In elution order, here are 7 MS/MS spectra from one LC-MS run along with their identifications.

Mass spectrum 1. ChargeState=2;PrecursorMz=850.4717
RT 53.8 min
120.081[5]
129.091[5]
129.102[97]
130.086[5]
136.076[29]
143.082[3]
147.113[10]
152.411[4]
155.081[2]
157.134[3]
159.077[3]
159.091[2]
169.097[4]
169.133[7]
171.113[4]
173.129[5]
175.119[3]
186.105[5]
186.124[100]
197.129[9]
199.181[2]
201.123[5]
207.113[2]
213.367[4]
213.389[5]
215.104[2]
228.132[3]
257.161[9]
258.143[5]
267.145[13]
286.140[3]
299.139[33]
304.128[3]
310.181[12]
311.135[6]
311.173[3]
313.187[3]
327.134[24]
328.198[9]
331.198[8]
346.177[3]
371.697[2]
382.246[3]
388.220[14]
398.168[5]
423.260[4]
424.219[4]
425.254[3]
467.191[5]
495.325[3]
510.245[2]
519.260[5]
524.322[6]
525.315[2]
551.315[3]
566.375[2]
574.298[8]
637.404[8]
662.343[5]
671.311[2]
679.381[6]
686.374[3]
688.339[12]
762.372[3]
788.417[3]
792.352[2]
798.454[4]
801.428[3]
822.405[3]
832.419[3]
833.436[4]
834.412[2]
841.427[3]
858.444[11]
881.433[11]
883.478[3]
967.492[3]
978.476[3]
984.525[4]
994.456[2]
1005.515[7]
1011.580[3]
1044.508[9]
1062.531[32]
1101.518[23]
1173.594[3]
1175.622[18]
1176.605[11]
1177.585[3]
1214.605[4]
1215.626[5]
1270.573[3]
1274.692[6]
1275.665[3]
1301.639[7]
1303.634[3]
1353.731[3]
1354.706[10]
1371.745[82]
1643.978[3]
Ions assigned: 147.113 [y1 +K], 331.198 [y3 +PS], 388.220 [y4 +G], 574.298 [y5 +W], 688.339 [y6 +N], 801.428 [y7 +L], 858.444 [y8 +G], 1005.515 [y9 +F], 1062.531 [y10 +G], 1175.622 [y11 +I], 1274.692 [y12 +V], 1371.745 [y13 +P], 686.374 [y13(2+)], 143.082 [b2 +AA], 328.198 [b4 +GK], 425.254 [b5 +P], 524.322 [b6 +V], 637.404 [b7 +I], 129.102 [y1-H2O], 130.086 [y1-NH3], 313.187 [y3-H2O], 671.311 [y6-NH3], 841.427 [y8-NH3], 1353.731 [y13-H2O], 1354.706 [y13-NH3], 311.173 [b4-NH3], 257.161 [int AGK], 382.246 [int GKPV], 120.081 [immonium F], 159.091 [immonium W]
Best match: AAGKPVIGFGLNWGPSK at M+1 99%
Modifications: none
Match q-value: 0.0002

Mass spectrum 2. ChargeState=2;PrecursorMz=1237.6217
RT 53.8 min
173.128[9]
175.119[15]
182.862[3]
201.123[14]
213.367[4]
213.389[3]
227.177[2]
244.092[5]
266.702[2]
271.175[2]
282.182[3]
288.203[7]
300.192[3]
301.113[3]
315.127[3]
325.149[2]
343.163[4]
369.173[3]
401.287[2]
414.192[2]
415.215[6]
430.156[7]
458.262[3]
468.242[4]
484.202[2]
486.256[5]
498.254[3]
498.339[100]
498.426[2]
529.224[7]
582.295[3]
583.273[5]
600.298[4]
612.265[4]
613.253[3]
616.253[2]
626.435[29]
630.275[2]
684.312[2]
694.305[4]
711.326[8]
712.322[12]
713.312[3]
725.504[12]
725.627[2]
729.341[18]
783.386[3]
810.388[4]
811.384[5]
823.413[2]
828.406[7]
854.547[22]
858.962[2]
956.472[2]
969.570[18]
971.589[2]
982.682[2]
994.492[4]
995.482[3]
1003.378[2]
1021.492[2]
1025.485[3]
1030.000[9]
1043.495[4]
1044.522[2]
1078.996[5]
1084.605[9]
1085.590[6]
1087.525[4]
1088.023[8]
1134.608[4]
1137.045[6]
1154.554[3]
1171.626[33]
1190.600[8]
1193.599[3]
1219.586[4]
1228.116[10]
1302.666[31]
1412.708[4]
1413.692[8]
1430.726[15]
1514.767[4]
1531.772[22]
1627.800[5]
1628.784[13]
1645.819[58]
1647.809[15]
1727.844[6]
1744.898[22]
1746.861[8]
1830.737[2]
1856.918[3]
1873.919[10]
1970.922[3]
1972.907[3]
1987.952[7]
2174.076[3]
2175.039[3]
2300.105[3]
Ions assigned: 175.119 [y1 +R], 288.203 [y2 +I], 401.287 [y3 +I], 498.339 [y4 +P], 626.435 [y5 +K], 725.504 [y6 +V], 854.547 [y7 +E], 969.570 [y8 +D], 1084.605 [y9 +D], 1171.626 [y10 +S], 1302.666 [y11 +M], 1430.726 [y12 +Q], 1531.772 [y13 +T], 1645.819 [y14 +N], 823.413 [y14(2+)], 1744.898 [y15 +V], 1873.919 [y16 +E], 1987.952 [y17 +N], 994.492 [y17(2+)], 1030.000 [y18(2+) +A], 1087.525 [y19(2+) +D], 1137.045 [y20(2+) +V], 1193.599 [y21(2+) +L], 201.123 [b2 +SL], 300.192 [b3 +V], 415.215 [b4 +D], 486.256 [b5 +A], 600.298 [b6 +N], 729.341 [b7 +E], 828.406 [b8 +V], 1043.495 [b10 +NT], 271.175 [y2-NH3], 1412.708 [y12-H2O], 1413.692 [y12-NH3], 1514.767 [y13-NH3], 1627.800 [y14-H2O], 1628.784 [y14-NH3], 1727.844 [y15-NH3], 1856.918 [y16-NH3], 1970.922 [y17-NH3], 1021.492 [y18-NH3(2+)], 1078.996 [y19-NH3(2+)], 282.182 [b3-H2O], 468.242 [b5-H2O], 582.295 [b6-H2O], 583.273 [b6-NH3], 711.326 [b7-H2O], 712.322 [b7-NH3], 810.388 [b8-H2O], 811.384 [b8-NH3], 1025.485 [b10-H2O], 173.128 [a2], 458.262 [a5], 1228.116 [precursor-H2O(2+)], 227.177 [int II], 244.092 [int NE], 301.113 [int DAN], 315.127 [int ANE], 325.149 [int NEV-H2O], 343.163 [int NEV], 430.156 [int DANE], 1088.023 [y19(2+) isotope]
Best match: SLVDANEVNTQMSDDEVKPIIR at M+1 99%
Modifications: none
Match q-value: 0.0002

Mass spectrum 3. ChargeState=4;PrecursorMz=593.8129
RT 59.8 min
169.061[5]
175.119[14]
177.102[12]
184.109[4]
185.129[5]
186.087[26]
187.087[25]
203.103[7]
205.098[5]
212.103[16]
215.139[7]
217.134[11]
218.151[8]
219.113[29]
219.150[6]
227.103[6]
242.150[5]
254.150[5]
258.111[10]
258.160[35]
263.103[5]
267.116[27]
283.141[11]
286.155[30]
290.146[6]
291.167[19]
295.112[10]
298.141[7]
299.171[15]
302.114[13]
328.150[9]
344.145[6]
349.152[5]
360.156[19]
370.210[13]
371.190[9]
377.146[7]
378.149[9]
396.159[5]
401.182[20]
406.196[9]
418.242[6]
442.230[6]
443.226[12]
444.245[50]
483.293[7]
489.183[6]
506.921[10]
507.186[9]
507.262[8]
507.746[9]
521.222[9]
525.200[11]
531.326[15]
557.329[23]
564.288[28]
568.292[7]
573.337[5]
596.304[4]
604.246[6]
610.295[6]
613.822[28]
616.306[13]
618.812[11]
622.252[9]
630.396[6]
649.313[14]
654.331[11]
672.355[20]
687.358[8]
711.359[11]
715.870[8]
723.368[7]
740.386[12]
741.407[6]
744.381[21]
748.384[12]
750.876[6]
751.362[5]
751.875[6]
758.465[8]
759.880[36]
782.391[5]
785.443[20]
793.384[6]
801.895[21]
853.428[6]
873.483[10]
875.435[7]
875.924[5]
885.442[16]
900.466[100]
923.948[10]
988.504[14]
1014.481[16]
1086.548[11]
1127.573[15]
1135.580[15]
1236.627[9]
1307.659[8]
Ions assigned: 175.119 [y1 +R], 290.146 [y2 +D], 418.242 [y3 +K], 531.326 [y4 +L], 630.396 [y5 +V], 758.465 [y6 +Q], 873.483 [y7 +D], 988.504 [y8 +D], 1135.580 [y9 +F], 568.292 [y9(2+)], 1236.627 [y10 +T], 618.812 [y10(2+)], 1307.659 [y11 +A], 654.331 [y11(2+)], 711.359 [y12(2+) +N], 759.880 [y13(2+) +P], 506.921 [y13(3+)], 186.087 [b2 +AN], 299.171 [b3 +I], 370.210 [b4 +A], 483.293 [b5 +I], 740.386 [b7 +QE], 610.295 [y10-NH3(2+)], 750.876 [y13-H2O(2+)], 751.362 [y13-NH3(2+)], 169.061 [b2-NH3], 723.368 [b7-NH3], 283.141 [int PNA], 371.190 [int IQE], 442.230 [int AIQE]
Best match: ANIAIQELPNATFDDQVLKDR at M+1 99%
Modifications: none
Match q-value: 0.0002

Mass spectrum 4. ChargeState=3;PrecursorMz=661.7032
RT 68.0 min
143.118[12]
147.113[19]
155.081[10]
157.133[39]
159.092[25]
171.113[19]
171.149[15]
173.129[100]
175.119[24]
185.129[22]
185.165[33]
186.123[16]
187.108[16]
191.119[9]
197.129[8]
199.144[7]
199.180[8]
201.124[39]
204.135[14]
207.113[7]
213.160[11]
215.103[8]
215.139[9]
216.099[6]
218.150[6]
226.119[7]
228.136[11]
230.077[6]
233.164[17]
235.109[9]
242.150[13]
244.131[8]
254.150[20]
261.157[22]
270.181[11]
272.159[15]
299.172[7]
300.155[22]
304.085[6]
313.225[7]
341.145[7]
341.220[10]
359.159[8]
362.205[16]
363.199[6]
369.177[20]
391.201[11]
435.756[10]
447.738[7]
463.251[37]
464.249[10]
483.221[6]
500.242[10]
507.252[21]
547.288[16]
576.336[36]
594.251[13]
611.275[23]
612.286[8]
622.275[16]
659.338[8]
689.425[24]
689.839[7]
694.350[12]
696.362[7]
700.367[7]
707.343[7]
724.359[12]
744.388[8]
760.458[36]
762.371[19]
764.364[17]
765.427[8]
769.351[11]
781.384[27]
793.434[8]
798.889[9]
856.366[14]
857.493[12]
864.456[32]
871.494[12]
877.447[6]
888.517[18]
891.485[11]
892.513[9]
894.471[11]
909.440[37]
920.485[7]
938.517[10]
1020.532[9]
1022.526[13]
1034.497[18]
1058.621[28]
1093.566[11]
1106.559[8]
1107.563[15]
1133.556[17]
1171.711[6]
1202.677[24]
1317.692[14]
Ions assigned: 147.113 [y1 +K], 261.157 [y2 +N], 362.205 [y3 +T], 463.251 [y4 +T], 576.336 [y5 +L], 689.425 [y6 +L], 760.458 [y7 +A], 888.517 [y8 +Q], 1058.621 [y10 +GL], 1171.711 [y11 +L], 891.485 [y17(2+)], 201.124 [b2 +TV], 244.131 [y2-NH3], 871.494 [y8-NH3], 435.756 [y8-H2O(2+)], 173.129 [a2], 270.181 [a3], 254.150 [int VPG], 299.172 [int QLG], 369.177 [int PGVD], 483.221 [int PGVDN]
Best match: TVPGVDNQLGLQALLTTNK at M+1 98%
Modifications: none
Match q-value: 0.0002

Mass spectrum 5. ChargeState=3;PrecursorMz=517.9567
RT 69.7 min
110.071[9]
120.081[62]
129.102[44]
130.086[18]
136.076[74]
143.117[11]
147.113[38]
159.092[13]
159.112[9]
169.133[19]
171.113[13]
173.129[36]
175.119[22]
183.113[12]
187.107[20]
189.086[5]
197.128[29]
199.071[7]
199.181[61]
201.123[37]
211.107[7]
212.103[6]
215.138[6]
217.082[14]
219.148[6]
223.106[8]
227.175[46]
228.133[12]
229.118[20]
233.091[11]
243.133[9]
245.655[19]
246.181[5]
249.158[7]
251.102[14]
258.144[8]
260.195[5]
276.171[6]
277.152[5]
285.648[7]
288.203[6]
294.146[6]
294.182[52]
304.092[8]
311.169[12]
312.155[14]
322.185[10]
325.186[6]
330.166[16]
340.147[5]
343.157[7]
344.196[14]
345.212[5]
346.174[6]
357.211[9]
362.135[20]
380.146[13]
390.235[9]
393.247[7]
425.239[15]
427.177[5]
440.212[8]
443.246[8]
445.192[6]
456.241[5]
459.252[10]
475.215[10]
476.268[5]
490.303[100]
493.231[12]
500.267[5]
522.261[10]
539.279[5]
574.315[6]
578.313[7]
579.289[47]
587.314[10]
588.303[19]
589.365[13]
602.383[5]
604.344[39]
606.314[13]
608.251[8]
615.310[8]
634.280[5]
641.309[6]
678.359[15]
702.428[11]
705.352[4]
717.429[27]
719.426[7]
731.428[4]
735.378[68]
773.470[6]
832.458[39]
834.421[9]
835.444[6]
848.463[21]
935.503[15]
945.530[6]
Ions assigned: 147.113 [y1 +K], 294.182 [y2 +F], 393.247 [y3 +V], 197.128 [y3(2+)], 490.303 [y4 +P], 245.655 [y4(2+)], 604.344 [y5 +N], 717.429 [y6 +L], 832.458 [y7 +D], 945.530 [y8 +I], 227.175 [b2 +LL], 390.235 [b3 +Y], 606.314 [b5 +SE], 834.421 [b7 +ID], 129.102 [y1-H2O], 130.086 [y1-NH3], 276.171 [y2-H2O], 277.152 [y2-NH3], 587.314 [y5-NH3], 588.303 [b5-H2O], 199.181 [a2], 189.086 [int SE-CO], 199.071 [int SE-H2O], 201.123 [int ID-CO], 212.103 [int NP], 215.138 [int EI-CO], 217.082 [int SE], 223.106 [int YS-CO], 228.133 [int LN], 229.118 [int ID], 233.091 [int YS-H2O], 243.133 [int EI], 251.102 [int YS], 311.169 [int NPV], 312.155 [int SEI-H2O], 325.186 [int LNP], 330.166 [int SEI], 344.196 [int PVF], 362.135 [int YSE-H2O], 380.146 [int YSE], 440.212 [int DLNP], 445.192 [int SEID], 493.231 [int LYSE], 120.081 [immonium F], 136.076 [immonium Y]
Best match: LLYSEIDLNPVFK at M+1 99%
Modifications: none
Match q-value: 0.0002

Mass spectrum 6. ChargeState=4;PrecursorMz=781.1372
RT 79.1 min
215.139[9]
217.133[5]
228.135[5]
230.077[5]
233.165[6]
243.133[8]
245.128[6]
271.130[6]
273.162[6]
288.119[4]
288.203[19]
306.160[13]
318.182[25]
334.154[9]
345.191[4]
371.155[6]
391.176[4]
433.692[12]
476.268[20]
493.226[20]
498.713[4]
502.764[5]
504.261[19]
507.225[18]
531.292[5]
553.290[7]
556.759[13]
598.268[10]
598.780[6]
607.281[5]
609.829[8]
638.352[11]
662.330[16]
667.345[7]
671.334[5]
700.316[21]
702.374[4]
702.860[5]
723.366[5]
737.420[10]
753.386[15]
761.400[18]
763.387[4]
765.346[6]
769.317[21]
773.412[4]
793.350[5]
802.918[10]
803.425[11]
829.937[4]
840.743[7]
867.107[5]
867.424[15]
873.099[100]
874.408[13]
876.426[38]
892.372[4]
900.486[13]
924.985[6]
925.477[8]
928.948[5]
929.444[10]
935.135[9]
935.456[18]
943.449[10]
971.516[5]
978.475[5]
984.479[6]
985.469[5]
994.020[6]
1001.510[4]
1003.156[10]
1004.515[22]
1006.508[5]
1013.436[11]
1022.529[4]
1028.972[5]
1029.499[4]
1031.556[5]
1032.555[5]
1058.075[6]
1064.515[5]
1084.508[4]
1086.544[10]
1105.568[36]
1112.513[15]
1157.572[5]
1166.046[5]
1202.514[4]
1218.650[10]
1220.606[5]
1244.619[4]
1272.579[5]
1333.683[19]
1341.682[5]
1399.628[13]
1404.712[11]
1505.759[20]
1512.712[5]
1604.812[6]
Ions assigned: 288.203 [y2 +LR], 531.292 [y4 +NE], 662.330 [y5 +M], 761.400 [y6 +V], 876.426 [y7 +D], 1004.515 [y8 +K], 502.764 [y8(2+)], 1105.568 [y9 +T], 553.290 [y9(2+)], 1218.650 [y10 +I], 609.829 [y10(2+)], 1333.683 [y11 +D], 667.345 [y11(2+)], 1404.712 [y12 +A], 702.860 [y12(2+)], 1505.759 [y13 +T], 753.386 [y13(2+)], 1604.812 [y14 +V], 802.918 [y14(2+)], 924.985 [y16(2+) +PF], 840.743 [y23(3+)], 873.099 [y24(3+) +P], 935.135 [y25(3+) +W], 1003.156 [y27(3+) +GF], 318.182 [b3 +LGF], 504.261 [b4 +W], 1272.579 [b12], 1001.510 [y18-H2O(2+)], 476.268 [a4], 215.139 [int IT], 217.133 [int PF-CO], 230.077 [int GGD], 243.133 [int EL], 245.128 [int PF], 288.119 [int TAD], 306.160 [int FW-CO], 334.154 [int FW], 391.176 [int GFW], 803.425 [y14(2+) isotope]
Best match: LGFWPGGDRDGNPFVTADITKDVMNELR at M+1 98%
Modifications: none
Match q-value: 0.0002

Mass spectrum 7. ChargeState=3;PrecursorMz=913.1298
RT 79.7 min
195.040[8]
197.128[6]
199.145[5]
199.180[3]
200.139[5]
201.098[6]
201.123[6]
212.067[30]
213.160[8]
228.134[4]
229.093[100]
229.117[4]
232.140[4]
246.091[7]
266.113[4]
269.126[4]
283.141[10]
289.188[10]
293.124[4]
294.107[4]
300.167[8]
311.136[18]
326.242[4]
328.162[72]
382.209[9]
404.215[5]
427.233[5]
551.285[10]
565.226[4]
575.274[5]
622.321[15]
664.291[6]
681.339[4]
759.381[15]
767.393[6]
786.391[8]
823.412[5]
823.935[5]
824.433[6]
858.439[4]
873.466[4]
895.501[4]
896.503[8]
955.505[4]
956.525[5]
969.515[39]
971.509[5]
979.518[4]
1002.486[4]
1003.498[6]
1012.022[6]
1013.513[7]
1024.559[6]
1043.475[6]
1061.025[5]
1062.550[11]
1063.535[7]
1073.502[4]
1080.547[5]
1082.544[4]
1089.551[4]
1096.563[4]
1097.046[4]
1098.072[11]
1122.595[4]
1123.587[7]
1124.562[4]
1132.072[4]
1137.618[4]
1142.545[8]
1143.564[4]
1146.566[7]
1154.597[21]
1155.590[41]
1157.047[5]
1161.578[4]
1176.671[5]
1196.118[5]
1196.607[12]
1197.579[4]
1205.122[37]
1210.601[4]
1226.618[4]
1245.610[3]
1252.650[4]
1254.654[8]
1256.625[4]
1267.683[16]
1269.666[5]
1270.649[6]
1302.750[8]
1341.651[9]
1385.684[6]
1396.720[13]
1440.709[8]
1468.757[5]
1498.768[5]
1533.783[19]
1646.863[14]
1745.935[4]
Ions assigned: 289.188 [y3 +AAK], 404.215 [y4 +D], 551.285 [y5 +F], 622.321 [y6 +A], 759.381 [y7 +H], 969.515 [y9 +PL], 1154.597 [y11 +GQ], 1267.683 [y12 +L], 1396.720 [y13 +E], 1533.783 [y14 +H], 767.393 [y14(2+)], 1646.863 [y15 +L], 823.935 [y15(2+)], 1745.935 [y16 +V], 873.466 [y16(2+)], 1012.022 [y18(2+) +NY], 1062.550 [y19(2+) +T], 1098.072 [y20(2+) +A], 1155.590 [y21(2+) +D], 1205.122 [y22(2+) +V], 1254.654 [y23(2+) +V], 229.093 [b2 +NN], 328.162 [b3 +V], 427.233 [b4 +V], 200.139 [y2-H2O], 201.123 [y2-NH3], 1080.547 [y10-NH3], 1003.498 [y18-NH3(2+)], 1089.551 [y20-NH3(2+)], 1146.566 [y21-H2O(2+)], 1196.118 [y22-H2O(2+)], 1196.607 [y22-NH3(2+)], 212.067 [b2-NH3], 311.136 [b3-NH3], 1073.502 [b10-NH3], 201.098 [a2], 300.167 [a3], 199.145 [int VV], 213.160 [int VL], 283.141 [int GQP], 681.339 [int PLHAFD], 824.433 [y15(2+) isotope]
Best match: NNVVDATNYVLHELGQPLHAFDAAK at M+1 99%
Modifications: none
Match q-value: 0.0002
Source protein: Phenylalanine--tRNA ligase beta subunit (pheT, A0ABY0UA74)

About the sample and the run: The sample under study is from Maribacter sp. MAR_2009_72. Conditions of this sample: strain: MAR_2009_72 (DSM 29384); material: cells; medium: HaHa_100V with 0.3 g/L casamino acids; treatment: galactose; dose: 2 g/L; time: harvest at OD600 0.25. The protease used was trypsin. Spectra were acquired by HCD fragmentation; the instrument was Q Exactive HF.